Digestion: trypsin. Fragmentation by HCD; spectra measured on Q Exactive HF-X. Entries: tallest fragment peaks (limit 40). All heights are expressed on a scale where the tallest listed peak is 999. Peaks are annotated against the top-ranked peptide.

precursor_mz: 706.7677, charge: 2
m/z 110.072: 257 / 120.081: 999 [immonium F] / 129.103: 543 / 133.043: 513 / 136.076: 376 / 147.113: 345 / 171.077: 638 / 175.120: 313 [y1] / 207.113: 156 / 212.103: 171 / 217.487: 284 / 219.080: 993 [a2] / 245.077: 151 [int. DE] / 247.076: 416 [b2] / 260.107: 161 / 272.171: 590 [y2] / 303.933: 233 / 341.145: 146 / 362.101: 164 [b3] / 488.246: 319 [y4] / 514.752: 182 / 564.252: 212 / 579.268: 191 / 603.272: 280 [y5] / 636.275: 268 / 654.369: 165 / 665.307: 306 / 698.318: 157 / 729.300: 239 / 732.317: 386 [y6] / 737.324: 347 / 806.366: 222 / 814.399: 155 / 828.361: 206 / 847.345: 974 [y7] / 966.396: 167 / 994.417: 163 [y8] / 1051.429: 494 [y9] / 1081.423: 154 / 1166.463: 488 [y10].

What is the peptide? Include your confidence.
* DMDGFDEDSEPR | 0.99

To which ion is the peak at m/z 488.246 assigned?
The peak at m/z 488.246 is the ion y4, which here means the last 4 residues (SEPR), charge 1+.

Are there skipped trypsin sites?
Count: 0.

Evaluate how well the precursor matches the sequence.
The m/z should be 706.7672 in theory, so the error is +0.7 ppm.

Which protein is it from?
45 kDa calcium-binding protein (Sdf4, Q61112), residues 85 to 96.